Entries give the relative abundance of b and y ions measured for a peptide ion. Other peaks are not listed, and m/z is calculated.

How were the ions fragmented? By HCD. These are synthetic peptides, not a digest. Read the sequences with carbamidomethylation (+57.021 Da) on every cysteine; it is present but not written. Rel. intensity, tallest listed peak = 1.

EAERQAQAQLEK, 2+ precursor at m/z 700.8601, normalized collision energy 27
147.113 = 0.79 "y1"
276.155 = 0.67 "y2"
389.239 = 0.66 "y3"
442.715 = 0.20 "b8²⁺"
486.231 = 0.14 "b4"
506.744 = 0.67 "b9²⁺"
517.298 = 0.22 "y4"
536.299 = 0.46 "y9²⁺"
563.286 = 0.41 "b10²⁺"
588.335 = 0.37 "y5"
600.820 = 0.09 "y10²⁺"
614.289 = 0.14 "b5"
627.807 = 0.24 "b11²⁺"
636.339 = 0.46 "y11²⁺"
685.326 = 0.27 "b6"
716.394 = 0.13 "y6"
787.431 = 0.15 "y7"
813.385 = 0.50 "b7"
884.422 = 0.54 "b8"
915.489 = 0.11 "y8"
1012.481 = 1.00 "b9"
1125.565 = 0.88 "b10"
1254.607 = 0.93 "b11"

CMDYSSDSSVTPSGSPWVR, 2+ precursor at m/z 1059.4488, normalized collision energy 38
175.119 = 0.28 "y1"
292.078 = 0.23 "b2"
407.105 = 0.77 "b3"
557.319 = 0.23 "y4"
885.458 = 1.00 "y8"
986.505 = 0.39 "y9"
1085.574 = 0.16 "y10"
1172.606 = 0.14 "y11"
1259.638 = 0.21 "y12"
1461.697 = 0.09 "y14"
1548.729 = 0.09 "y15"

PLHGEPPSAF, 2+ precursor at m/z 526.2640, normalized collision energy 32
166.086 = 1.00 "y1"
211.144 = 0.02 "b2"
237.123 = 0.30 "y2"
267.637 = 0.01 "b5²⁺"
316.164 = 0.35 "b6²⁺"
348.203 = 0.12 "b3"
364.690 = 0.22 "b7²⁺"
405.224 = 0.04 "b4"
408.206 = 0.12 "b8²⁺"
421.208 = 0.09 "y4"
443.725 = 0.06 "b9²⁺"
518.261 = 0.34 "y5"
534.267 = 0.80 "b5"
631.320 = 0.29 "b6"
728.373 = 0.02 "b7"
815.405 = 0.28 "b8"
886.442 = 0.30 "b9"

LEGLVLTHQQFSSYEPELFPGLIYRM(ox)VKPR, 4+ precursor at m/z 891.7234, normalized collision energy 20
175.119 = 0.01 "y1"
243.134 = 0.09 "b2"
300.155 = 0.04 "b3"
413.239 = 0.03 "b4"
512.308 = 0.04 "b5"
560.311 = 0.04 "b10²⁺"
611.347 = 0.33 "y15³⁺"
625.392 = 0.01 "b6"
633.846 = 0.04 "b11²⁺"
654.361 = 0.02 "y16³⁺"
673.392 = 0.07 "y11²⁺"
677.362 = 0.03 "b12²⁺"
720.878 = 0.04 "b13²⁺"
746.927 = 0.06 "y12²⁺"
766.737 = 0.01 "y19³⁺"
802.409 = 0.04 "b14²⁺"
803.469 = 0.05 "y13²⁺"
815.759 = 0.01 "y20³⁺"
866.931 = 0.24 "b15²⁺"
901.132 = 0.01 "y22³⁺"
915.457 = 0.01 "b16²⁺"
916.516 = 1.00 "y15²⁺"
979.978 = 0.01 "b17²⁺"
980.501 = 0.04 "y24³⁺"
991.557 = 0.01 "b9"
1018.195 = 0.05 "y25³⁺"
1036.520 = 0.01 "b18²⁺"
1051.218 = 0.05 "y26³⁺"
1062.569 = 0.06 "y17²⁺"
1106.085 = 0.05 "y18²⁺"
1107.920 = 0.12 "y28³⁺"
1119.616 = 0.04 "b10"
1149.601 = 0.05 "y19²⁺"
1223.135 = 0.02 "y20²⁺"
1266.684 = 0.03 "b11"
1353.716 = 0.02 "b12"
1440.748 = 0.02 "b13"
1603.812 = 0.01 "b14"
1732.854 = 0.05 "b15"

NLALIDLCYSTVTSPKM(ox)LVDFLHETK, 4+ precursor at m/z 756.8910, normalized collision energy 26
147.113 = 0.15 "y1"
228.134 = 1.00 "b2"
248.160 = 0.06 "y2"
299.171 = 0.81 "b3"
387.711 = 0.02 "y6²⁺"
412.255 = 0.27 "b4"
514.262 = 0.06 "y4"
525.340 = 0.07 "b5"
627.346 = 0.03 "y5"
640.366 = 0.04 "b6"
650.340 = 0.03 "y17³⁺"
704.694 = 0.03 "y18³⁺"
737.392 = 0.09 "y12²⁺"
774.414 = 0.10 "y6"
780.908 = 0.09 "y13²⁺"
795.732 = 0.11 "y20³⁺"
831.432 = 0.18 "y14²⁺"
834.075 = 0.08 "y21³⁺"
871.769 = 0.22 "y22³⁺"
880.966 = 0.11 "y15²⁺"
883.454 = 0.06 "b23³⁺"
889.441 = 0.10 "y7"
909.464 = 0.15 "y23³⁺"
913.481 = 0.07 "b8"
926.468 = 0.05 "b24³⁺"
931.490 = 0.17 "y16²⁺"
933.143 = 0.13 "y24³⁺"
962.481 = 0.02 "b17²⁺"
975.006 = 0.33 "y17²⁺"
988.510 = 0.03 "y8"
1056.538 = 0.35 "y18²⁺"
1136.553 = 0.39 "y19²⁺"
1193.095 = 0.18 "y20²⁺"
1248.629 = 0.02 "y10"
1250.609 = 0.43 "y21²⁺"
1307.151 = 0.09 "y22²⁺"

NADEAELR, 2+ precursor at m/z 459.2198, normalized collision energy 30
175.119 = 0.50 "y1"
186.087 = 0.24 "b2"
288.203 = 0.17 "y2"
417.246 = 0.18 "y3"
488.283 = 0.33 "y4"
617.325 = 0.42 "y5"
732.352 = 1.00 "y6"
803.389 = 0.16 "y7"

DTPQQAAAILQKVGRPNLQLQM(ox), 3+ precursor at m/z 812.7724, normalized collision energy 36
166.053 = 1.00 "y1"
217.082 = 0.26 "b2"
294.112 = 0.42 "y2"
407.196 = 0.21 "y3"
442.193 = 0.04 "b4"
535.254 = 0.02 "y4"
570.252 = 0.04 "b5"
641.289 = 0.05 "b6"
648.339 = 0.03 "y5"
650.364 = 0.06 "y11²⁺"
712.326 = 0.02 "b7"
714.393 = 0.05 "y12²⁺"
770.935 = 0.03 "y13²⁺"
783.363 = 0.04 "b8"
827.477 = 0.03 "y14²⁺"
859.434 = 0.07 "y7"
862.996 = 0.04 "y15²⁺"
898.514 = 0.07 "y16²⁺"
934.033 = 0.09 "y17²⁺"
998.062 = 0.11 "y18²⁺"
1015.535 = 0.04 "y8"
1072.557 = 0.18 "y9"
1110.618 = 0.07 "y20²⁺"
1171.625 = 0.13 "y10"
1299.720 = 0.05 "y11"